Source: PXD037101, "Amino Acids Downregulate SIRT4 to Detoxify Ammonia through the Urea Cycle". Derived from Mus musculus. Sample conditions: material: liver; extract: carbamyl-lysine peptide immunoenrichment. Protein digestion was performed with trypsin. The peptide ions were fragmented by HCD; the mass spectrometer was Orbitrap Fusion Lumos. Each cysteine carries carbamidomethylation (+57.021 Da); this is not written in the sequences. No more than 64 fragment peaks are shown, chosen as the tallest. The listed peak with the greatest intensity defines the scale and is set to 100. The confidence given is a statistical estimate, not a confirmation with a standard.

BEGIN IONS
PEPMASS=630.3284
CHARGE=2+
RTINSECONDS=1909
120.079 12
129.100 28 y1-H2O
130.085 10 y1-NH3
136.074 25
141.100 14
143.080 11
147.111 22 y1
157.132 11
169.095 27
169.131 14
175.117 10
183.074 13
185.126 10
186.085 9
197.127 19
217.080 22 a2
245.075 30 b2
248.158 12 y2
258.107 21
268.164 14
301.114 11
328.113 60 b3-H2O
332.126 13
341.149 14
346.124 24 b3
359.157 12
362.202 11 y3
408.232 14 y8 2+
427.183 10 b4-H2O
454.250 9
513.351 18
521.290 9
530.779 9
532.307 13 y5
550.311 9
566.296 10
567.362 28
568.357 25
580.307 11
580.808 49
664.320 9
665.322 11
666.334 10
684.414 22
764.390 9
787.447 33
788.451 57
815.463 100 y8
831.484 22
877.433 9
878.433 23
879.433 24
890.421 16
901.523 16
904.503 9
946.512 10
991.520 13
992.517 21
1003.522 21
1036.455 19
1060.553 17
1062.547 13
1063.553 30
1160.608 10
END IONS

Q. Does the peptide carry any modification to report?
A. No, nothing to report.

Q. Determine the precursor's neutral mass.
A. Taking the proton mass 1.00728 off the m/z and then multiplying by 2 gives 1258.642 Da.

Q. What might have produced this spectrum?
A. DETVPSVGINTK
Reliability: very strong
Runners-up: n/a